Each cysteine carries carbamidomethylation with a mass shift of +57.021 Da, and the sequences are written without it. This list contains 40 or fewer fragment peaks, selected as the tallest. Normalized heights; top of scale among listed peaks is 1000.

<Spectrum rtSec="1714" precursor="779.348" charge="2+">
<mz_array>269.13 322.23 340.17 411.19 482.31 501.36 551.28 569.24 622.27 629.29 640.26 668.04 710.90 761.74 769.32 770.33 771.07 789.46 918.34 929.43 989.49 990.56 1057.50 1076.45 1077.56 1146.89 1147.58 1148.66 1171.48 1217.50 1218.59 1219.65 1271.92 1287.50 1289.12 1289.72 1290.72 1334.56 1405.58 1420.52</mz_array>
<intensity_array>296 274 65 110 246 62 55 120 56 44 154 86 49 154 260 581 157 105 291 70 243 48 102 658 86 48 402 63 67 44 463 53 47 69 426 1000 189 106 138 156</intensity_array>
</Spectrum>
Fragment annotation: y4 501.36, y5 629.29, y6 789.46, y7 918.34, y8 989.49, y9 1076.45, y10 1147.58, y11 1218.59, y12 1289.72, y13 1420.52, y13(2+) 710.90, b2 269.13, b3 340.17, b4 411.19, b5 482.31, b6 569.24, b7 640.26, b8 769.32, b9 929.43, b10 1057.50, b11 1171.48, b12 1334.56, b12(2+) 668.04, b13 1405.58, b3-H2O 322.23, b6-H2O 551.28, b7-H2O 622.27, precursor-H2O(2+) 770.33, y8 13C 990.56, y9 13C 1077.56, y10 13C 1148.66, y11 13C 1219.65, y12 13C 1290.72
Best hit: HMAAASAECQNYAK(+6.02)
Probability: 99%
Mods: a heavy SILAC label on K14 | Formula: C57[13C]6H98N20O22S2 | Share of listed intensity explained: 88% | Organism: Mus musculus | Precursor neutral mass: 1556.681 Da | Stretches of unproven order: none

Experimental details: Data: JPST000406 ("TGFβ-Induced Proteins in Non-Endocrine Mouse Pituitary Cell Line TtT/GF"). Derived from Mus musculus. Recorded for this sample: strain: TtT/GF; material: cultured cells; silac mix: vehicle (light) and SB431542 TGFβ receptor I inhibitor (heavy); fraction: fraction 12. The proteins underwent trypsin digestion. Recorded on LTQ Orbitrap. Fragment tolerance: 0.5 m/z.